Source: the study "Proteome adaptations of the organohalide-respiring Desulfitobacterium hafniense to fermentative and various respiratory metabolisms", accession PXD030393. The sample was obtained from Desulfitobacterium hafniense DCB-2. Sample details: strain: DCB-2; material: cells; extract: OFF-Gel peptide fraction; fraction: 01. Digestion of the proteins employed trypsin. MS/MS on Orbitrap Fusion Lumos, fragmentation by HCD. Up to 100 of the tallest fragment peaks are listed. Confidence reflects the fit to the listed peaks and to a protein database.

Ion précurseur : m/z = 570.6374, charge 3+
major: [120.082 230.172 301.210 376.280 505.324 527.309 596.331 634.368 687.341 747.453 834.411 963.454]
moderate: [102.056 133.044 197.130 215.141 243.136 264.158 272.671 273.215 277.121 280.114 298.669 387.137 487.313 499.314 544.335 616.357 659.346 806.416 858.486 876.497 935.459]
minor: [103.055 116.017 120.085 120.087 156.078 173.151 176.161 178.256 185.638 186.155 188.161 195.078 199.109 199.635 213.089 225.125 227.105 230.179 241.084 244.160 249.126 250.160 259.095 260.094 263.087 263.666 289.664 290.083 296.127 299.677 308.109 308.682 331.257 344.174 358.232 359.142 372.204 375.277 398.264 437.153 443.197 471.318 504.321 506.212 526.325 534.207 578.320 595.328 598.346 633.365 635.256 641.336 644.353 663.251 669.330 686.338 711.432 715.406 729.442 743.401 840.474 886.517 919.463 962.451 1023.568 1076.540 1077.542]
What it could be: {"[TMT6plex]-APEC[Carbamidomethyl]FEIEEK[TMT6plex]": "99%"}
Chemical formula: C70[13C]8H122N14[15N]2O24S
Intensity explained: 84%
Bond coverage: 9 of 9
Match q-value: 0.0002
Order taken from the database: none
Fragment assignments:
mz,ion
634.368,y3+
687.341,b4+
120.082,F immonium
505.324,y2+
527.309,b3+
376.280,y1+
963.454,b6+
301.210,b1+
747.453,y4+
230.172,cleaved tag
834.411,b5+
659.346,a4+
806.416,a5+
935.459,a6+
616.357,y3-H2O+
133.044,C(cam) immonium
277.121,int. FE
215.141,int. EI-CO
102.056,E immonium
487.313,y2-H2O+
499.314,a3+
387.137,int. PEC[Carbamidomethyl]
876.497,y5+
273.215,a1+
858.486,y5-H2O+
243.136,int. EI
280.114,int. C[Carbamidomethyl]F-CO
398.264,b2+
241.084,int. EE-H2O
249.126,int. FE-CO
227.105,int. PE
437.153,int. EC[Carbamidomethyl]F
669.330,b4-H2O+
663.251,int. PEC[Carbamidomethyl]FE
244.160,y2-H2O++
534.207,int. PEC[Carbamidomethyl]F
308.109,int. C[Carbamidomethyl]F
729.442,y4-H2O+
199.109,int. PE-CO
1023.568,y6+
259.095,int. EE
1077.542,b7+ M+1
290.083,int. EC[Carbamidomethyl]
1076.540,b7+
225.125,int. EI-H2O
308.682,y3-H2O++